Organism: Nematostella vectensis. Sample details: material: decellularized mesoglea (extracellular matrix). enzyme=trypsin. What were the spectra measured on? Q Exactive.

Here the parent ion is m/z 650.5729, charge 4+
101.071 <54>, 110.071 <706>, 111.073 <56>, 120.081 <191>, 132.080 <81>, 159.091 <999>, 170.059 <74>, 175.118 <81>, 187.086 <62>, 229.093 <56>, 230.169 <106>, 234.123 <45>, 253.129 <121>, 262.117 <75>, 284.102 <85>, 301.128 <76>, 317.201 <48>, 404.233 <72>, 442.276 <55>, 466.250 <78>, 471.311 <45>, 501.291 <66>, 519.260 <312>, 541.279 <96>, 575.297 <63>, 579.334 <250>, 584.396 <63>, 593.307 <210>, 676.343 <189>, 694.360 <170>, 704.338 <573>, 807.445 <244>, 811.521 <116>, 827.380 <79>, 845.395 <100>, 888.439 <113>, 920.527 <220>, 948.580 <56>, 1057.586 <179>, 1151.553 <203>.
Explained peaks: y(2) +PH = 253.129, y(4) +GR = 466.250, y(5) +L = 579.334, y(6) +D = 694.360, y(7) +L = 807.445, y(8) +L = 920.527, y(9) +H = 1057.586, b(1) +(+229.16)-S = 317.201, b(2) +S = 404.233, b(3) +D = 519.260, b(5) +GQ = 704.338, a(5) = 676.343, internal NN = 229.093, internal NF-CO = 234.123, internal NF = 262.117, internal WN = 301.128, immonium Q = 101.071, immonium H = 110.071, immonium F = 120.081, immonium W = 159.091, intact tag = 230.169, immonium H M+1 = 111.073
Match: (+229.16)-SSDGQWNFNNYHLLDLGRPH (99%)
Formula: C113[13C]4H168N33[15N]O34; Calculated monoisotopic mass: 2598.2567 Da; Precursor error: +2.2 ppm; Bond coverage: 11 of 19; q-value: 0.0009; From protein: C-Jun-amino-terminal kinase-interacting protein 4 (NEMVEDRAFT_v1g87399, A7RNC5); Protein positions: 839-858; Organism: Nematostella vectensis; Specificity: one end was not made by the enzyme